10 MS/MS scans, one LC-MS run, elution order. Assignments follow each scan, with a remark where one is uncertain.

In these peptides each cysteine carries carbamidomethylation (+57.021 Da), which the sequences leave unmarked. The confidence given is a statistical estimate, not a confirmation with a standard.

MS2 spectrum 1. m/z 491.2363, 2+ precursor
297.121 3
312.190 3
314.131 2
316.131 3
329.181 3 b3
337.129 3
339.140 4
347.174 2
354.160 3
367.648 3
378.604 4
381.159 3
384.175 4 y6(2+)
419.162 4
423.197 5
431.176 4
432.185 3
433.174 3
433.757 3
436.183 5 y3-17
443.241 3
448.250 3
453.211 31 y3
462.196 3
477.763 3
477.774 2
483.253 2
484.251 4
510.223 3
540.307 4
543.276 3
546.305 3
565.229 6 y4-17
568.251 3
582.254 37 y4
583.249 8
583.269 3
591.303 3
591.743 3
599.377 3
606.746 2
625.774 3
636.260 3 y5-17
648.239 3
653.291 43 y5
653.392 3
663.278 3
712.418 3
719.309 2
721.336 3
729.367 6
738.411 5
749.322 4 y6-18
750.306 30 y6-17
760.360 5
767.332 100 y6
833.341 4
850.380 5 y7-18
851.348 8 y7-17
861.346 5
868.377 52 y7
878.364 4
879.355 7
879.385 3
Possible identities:
  LTNAEYDR	strong, 95%
Modified residues: none
Explained intensity: 66%
Order not shown by the fragments: Y6-R8

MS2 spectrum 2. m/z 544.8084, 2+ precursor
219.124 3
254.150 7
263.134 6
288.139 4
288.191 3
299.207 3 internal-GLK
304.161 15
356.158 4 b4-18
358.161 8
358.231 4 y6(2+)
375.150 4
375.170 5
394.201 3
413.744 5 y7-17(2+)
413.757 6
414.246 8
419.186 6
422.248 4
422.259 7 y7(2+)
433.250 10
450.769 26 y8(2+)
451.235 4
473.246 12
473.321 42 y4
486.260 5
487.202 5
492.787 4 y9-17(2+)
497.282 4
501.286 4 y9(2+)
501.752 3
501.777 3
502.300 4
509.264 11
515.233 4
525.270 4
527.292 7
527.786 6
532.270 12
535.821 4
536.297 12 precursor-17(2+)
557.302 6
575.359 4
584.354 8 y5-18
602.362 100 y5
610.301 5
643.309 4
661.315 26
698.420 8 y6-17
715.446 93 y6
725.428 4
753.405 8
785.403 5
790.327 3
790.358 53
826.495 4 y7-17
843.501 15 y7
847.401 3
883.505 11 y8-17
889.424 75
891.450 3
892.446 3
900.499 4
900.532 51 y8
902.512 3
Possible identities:
  STGQIEGLKR	very strong, 98%
Modified residues: none
Explained intensity: 50%
Order not shown by the fragments: G7-R10

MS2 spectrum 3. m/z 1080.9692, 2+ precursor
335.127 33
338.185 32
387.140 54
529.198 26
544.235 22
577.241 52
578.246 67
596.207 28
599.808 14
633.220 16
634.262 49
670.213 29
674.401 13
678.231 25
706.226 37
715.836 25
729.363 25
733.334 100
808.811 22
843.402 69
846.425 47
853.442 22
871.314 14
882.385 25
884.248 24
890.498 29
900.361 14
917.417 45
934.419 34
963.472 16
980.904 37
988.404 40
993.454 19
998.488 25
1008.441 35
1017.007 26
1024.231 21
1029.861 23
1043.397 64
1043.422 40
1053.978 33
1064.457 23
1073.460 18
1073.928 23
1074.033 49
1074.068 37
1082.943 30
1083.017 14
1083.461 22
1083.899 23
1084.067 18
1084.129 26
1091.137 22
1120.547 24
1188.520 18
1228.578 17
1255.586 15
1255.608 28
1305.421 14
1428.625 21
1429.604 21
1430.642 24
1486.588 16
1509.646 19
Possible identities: unknown

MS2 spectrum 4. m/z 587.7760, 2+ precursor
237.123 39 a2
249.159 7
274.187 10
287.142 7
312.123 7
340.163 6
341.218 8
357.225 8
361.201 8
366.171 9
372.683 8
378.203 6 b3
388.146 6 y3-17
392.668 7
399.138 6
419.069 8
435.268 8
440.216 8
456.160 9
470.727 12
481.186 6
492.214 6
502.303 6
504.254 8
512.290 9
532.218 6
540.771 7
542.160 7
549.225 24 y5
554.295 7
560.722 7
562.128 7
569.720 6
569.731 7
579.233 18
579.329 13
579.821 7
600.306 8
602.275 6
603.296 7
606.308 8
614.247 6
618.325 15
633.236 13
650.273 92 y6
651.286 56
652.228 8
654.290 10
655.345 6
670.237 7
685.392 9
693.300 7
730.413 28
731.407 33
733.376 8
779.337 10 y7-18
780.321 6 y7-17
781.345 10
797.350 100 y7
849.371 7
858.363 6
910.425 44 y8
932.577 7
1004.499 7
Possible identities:
  TYIFTGSDDR	strong, 95%
Modified residues: none
Explained intensity: 38%
Order not shown by the fragments: T1-Y2, G6-R10

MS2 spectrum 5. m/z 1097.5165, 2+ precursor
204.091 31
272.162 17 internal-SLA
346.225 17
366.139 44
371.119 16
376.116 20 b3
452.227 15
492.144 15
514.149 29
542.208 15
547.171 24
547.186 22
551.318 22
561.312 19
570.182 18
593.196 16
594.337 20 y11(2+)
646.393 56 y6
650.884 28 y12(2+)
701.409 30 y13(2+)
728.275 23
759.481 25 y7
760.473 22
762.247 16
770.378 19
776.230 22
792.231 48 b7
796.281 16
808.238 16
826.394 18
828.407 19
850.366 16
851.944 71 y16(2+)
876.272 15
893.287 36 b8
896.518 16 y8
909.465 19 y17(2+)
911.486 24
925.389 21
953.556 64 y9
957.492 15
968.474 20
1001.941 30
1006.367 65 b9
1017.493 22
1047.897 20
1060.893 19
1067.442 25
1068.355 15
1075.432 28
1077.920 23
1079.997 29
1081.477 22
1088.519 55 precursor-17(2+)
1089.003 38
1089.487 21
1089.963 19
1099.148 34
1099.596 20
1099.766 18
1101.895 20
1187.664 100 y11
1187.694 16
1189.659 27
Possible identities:
  MEDDGEDTIPHGHITSLAVR as its M+1 isotope	strong, 90%
Modified residues: none
Explained intensity: 39%
Order not shown by the fragments: M1-D3, G5-D7, P10-H11, T15-R20

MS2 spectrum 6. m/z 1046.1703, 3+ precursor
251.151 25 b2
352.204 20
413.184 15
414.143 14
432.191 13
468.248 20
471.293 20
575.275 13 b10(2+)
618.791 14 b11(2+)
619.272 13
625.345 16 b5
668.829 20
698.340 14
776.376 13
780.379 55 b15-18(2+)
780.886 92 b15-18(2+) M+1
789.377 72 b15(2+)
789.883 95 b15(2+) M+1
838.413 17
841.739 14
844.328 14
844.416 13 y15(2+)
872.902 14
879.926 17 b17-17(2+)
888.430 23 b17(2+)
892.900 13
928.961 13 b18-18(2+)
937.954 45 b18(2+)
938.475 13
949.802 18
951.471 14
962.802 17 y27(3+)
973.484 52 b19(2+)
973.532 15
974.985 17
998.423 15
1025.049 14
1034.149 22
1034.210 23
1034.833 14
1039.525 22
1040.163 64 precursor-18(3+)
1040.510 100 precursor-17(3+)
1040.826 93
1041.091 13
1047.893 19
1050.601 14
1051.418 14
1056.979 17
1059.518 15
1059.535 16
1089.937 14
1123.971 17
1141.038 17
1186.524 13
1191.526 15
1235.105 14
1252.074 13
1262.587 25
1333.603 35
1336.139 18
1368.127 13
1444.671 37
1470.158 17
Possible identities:
  HIIFNNGTHDSVGGQPTVAANHNQFSFVK	moderate, 65%

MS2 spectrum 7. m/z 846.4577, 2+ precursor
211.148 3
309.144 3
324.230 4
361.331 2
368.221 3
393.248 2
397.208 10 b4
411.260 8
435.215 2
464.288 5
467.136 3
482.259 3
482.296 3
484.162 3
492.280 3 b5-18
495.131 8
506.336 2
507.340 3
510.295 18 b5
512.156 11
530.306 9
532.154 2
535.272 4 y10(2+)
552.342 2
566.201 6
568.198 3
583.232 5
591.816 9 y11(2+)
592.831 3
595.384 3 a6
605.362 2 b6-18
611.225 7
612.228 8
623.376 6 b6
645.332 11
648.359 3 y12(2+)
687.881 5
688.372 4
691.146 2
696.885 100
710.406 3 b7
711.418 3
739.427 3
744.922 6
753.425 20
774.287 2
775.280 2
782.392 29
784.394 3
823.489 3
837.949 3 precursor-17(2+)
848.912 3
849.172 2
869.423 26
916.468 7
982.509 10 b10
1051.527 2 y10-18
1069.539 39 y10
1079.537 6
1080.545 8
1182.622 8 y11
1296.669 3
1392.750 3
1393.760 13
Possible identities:
  (ac)-PIGSLLSTNGFLSTSR	weak, 50%

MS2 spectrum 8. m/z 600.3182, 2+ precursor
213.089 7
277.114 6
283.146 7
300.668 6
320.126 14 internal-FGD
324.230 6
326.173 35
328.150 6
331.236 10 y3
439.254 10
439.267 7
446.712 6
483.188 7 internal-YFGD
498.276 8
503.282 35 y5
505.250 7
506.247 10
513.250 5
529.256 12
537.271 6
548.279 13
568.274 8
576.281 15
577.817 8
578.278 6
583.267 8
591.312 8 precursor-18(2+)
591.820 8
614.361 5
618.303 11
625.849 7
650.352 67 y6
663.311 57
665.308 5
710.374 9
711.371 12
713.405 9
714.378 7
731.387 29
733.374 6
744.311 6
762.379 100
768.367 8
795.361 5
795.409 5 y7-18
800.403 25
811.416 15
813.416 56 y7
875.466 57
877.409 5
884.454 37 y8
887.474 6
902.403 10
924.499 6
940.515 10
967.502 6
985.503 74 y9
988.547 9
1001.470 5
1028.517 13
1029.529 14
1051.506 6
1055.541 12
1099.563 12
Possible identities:
  TITAYFGDLAK	very strong, 98%
Modified residues: none
Explained intensity: 31%
Order not shown by the fragments: T1-I2, G7-D8, L9-K11
Apparently also in the isolation window: DPLIVSAGWDK (2+), giving b2 213.089, b3 326.173, b4 439.254, y5 576.281, y6 663.311, y7 762.379, y8 875.466, y9 988.547

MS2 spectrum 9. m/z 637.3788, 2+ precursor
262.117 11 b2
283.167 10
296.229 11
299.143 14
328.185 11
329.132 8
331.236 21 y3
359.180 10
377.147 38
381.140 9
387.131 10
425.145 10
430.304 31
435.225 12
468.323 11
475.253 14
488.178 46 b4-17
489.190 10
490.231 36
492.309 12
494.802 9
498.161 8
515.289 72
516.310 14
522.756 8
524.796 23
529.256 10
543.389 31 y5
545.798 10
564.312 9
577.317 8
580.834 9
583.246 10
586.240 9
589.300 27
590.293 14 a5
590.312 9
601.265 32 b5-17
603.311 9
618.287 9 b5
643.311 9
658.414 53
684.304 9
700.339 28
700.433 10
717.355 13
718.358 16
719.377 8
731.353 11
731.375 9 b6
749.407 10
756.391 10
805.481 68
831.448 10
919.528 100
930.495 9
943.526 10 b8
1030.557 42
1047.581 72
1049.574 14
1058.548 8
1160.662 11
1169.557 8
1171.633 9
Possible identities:
  FNQDLLVLALK	very weak, 15%
  FNQDLLVIALK	very weak, 15%

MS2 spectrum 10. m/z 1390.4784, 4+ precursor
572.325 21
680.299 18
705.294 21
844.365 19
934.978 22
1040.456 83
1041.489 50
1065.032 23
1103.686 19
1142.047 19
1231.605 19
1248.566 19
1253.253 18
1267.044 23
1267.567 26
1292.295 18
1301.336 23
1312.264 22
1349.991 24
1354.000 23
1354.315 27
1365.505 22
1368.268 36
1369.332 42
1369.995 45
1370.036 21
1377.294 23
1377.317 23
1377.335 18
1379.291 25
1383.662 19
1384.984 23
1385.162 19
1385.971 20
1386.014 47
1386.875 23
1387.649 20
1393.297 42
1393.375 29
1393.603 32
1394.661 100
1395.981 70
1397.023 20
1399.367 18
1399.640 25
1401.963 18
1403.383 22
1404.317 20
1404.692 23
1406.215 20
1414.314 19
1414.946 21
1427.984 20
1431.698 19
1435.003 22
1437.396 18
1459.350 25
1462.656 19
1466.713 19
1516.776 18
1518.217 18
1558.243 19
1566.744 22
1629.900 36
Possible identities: not identified

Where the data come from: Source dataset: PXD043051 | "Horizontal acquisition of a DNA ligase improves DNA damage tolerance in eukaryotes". Sample organism: Adineta vaga. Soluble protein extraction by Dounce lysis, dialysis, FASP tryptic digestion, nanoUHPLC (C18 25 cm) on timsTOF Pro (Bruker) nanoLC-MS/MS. Conditions of this sample: material: whole animal soluble protein extract. The peptides come from proteins digested with trypsin. MS used: timsTOF Pro.